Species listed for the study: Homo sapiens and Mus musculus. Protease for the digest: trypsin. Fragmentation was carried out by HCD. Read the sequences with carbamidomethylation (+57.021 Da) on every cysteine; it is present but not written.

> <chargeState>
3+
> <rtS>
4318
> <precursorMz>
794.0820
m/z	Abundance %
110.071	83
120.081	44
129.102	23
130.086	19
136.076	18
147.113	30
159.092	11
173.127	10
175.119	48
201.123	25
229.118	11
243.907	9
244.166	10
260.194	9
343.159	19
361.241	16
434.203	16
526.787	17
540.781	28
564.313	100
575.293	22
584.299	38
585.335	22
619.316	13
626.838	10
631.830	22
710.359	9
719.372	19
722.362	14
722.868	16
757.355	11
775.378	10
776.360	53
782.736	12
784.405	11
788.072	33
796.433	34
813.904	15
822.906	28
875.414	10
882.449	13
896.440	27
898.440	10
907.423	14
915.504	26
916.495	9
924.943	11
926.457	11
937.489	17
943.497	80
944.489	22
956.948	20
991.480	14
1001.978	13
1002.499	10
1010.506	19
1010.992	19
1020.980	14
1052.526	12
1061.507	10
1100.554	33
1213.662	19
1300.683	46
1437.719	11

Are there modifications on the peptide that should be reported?
Nope.

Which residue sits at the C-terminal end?
Lysine [K].

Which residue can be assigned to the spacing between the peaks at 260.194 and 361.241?
Observed difference: 101.047. Matching residue: threonine (T). Residue mass: 101.048.

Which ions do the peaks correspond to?
147.11 y1+ +K | 260.19 y2+ +L | 361.24 y3+ +T | 937.49 y8+ | 1100.55 y9+ +Y | 1213.66 y10+ +L | 1300.68 y11+ +S | 1437.72 y12+ +H | 719.37 y12++ | 898.44 y15++ +PNF | 585.34 b5+ | 796.43 b7+ +PN | 943.50 b8+ +F | 540.78 b9++ +H | 584.30 b10++ +S | 722.36 b12++ +LY | 822.91 b14++ +SN | 896.44 b15++ +F | 1010.51 b17++ +LD | 129.10 y1-H2O+ | 130.09 y1-NH3+ | 710.36 y12-H2O++ | 784.41 y13-NH3++ | 1010.99 y17-NH3++ | 120.08 b2-NH3++ | 926.46 b8-NH3+ | 575.29 b10-H2O++ | 631.83 b11-H2O++ | 813.90 b14-H2O++ | 944.49 b16-NH3++ | 1001.98 b17-NH3++ | 1052.53 b18-NH3++ | 915.50 a8+ | 788.07 precursor-H2O+++ | 173.13 internal SI-CO | 201.12 internal SI | 229.12 internal LD | 110.07 immonium H | 136.08 immonium Y | 722.87 b12++ isotope

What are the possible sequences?
RVSIEPNFHSLYSNFLDTLK
Confidence: 99%
Other candidates: none found

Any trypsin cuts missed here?
Cleavage did not occur after R1; the total is 1.

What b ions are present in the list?
b5, b7, b8, b9, b10, b12, b14, b15 and b17.

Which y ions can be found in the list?
y1, y2, y3, y8, y9, y10, y11, y12 and y15.

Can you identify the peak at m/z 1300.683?
The peak at m/z 1300.683 is the ion y11+, which here means the last 11 residues (SLYSNFLDTLK), charge 1+.